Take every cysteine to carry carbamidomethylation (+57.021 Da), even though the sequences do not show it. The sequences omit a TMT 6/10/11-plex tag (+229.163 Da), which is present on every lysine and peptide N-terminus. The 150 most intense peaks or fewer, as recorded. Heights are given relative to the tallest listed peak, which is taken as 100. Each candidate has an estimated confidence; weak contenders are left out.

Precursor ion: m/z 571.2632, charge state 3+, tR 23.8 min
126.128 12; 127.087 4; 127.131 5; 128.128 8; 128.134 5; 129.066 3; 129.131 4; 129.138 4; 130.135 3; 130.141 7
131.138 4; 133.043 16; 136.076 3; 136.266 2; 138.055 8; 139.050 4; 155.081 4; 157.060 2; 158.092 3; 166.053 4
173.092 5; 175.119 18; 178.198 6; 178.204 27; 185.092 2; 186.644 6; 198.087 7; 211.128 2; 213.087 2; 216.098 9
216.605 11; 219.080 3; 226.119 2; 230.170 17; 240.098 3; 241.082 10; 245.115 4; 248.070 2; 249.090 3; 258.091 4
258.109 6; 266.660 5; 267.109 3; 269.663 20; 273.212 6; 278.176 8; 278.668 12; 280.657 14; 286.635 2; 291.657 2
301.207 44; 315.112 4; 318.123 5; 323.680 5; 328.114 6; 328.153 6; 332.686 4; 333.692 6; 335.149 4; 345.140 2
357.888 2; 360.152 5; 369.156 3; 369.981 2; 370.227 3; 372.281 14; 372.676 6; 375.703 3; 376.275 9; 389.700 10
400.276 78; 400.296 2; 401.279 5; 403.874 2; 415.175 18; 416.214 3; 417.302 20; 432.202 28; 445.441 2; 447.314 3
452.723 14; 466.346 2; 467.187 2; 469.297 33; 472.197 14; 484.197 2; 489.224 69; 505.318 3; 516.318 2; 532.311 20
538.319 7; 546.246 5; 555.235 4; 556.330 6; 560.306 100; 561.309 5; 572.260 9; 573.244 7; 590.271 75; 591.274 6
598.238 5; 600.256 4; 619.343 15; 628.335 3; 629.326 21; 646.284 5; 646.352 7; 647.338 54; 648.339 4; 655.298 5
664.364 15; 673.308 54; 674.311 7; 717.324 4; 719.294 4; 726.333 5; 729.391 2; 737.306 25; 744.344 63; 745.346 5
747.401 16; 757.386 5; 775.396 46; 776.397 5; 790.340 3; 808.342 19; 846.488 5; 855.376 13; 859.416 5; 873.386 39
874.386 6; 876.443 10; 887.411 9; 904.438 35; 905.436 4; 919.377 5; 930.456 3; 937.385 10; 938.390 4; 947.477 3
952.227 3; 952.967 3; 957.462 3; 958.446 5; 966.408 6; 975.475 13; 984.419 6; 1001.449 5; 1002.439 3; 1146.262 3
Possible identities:
  AVCSQEAM[Oxidation]TGPCR, 99%
Formula: C64[13C]4H115N20[15N]O24S3 | Calculated monoisotopic mass: 1710.7691 Da | Mass error: -0.7 ppm | Share of listed intensity explained: 73% | Bonds covered: 12 of 12 | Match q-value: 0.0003 | Order not shown by the fragments: none
Interpreted peaks:
175.12,y1
335.15,y2
432.20,y3
216.61,y3++
489.22,y4
245.12,y4++
590.27,y5
737.31,y6
369.16,y6++
808.34,y7
937.39,y8
301.21,b1
400.28,b2
560.31,b3
647.34,b4
775.40,b5
904.44,b6
975.48,b7
158.09,y1-NH3
318.12,y2-NH3
415.18,y3-NH3
472.20,y4-NH3
573.24,y5-NH3
286.64,y5-H2O++
673.31,y6-CH4SO
719.29,y6-H2O
360.15,y6-H2O++
744.34,y7-CH4SO
790.34,y7-H2O
873.39,y8-CH4SO
919.38,y8-H2O
1001.45,y9-CH4SO
629.33,b4-H2O
757.39,b5-H2O
887.41,b6-NH3
957.46,b7-H2O
958.45,b7-NH3
273.21,a1
372.28,a2
532.31,a3
619.34,a4
747.40,a5
876.44,a6
947.48,a7
127.09,internal GP-CO
155.08,internal GP
198.09,internal SQ-H2O
216.10,internal SQ
219.08,internal AM[Oxidation]
240.10,internal QE-H2O
248.07,internal CS
249.09,internal M[Oxidation]T
258.09,internal PC
258.11,internal QE
315.11,internal GPC
345.14,internal SQE
133.04,C(cam) immonium
230.17,whole tag
126.13,reporter ion
127.13,reporter ion
128.13,reporter ion
128.13,reporter ion
129.13,reporter ion
129.14,reporter ion
130.14,reporter ion
130.14,reporter ion
131.14,reporter ion
401.28,b2 13C
561.31,b3 13C
591.27,y5 13C
648.34,b4 13C
674.31,y6-CH4SO 13C
745.35,y7-CH4SO 13C
776.40,b5 13C
874.39,y8-CH4SO 13C
905.44,b6 13C
938.39,y8 13C

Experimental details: Taxonomy: Mus musculus. Conditions of this sample: run type: fraction series; material: liver; genotype: Hlcs floxed; time: 24 h fasted; tmt mix: eGFP-injected control and iCre-injected Hlcs liver knockout; fraction: 8. Cleaved with trypsin. Measured on Orbitrap Fusion Lumos (HCD).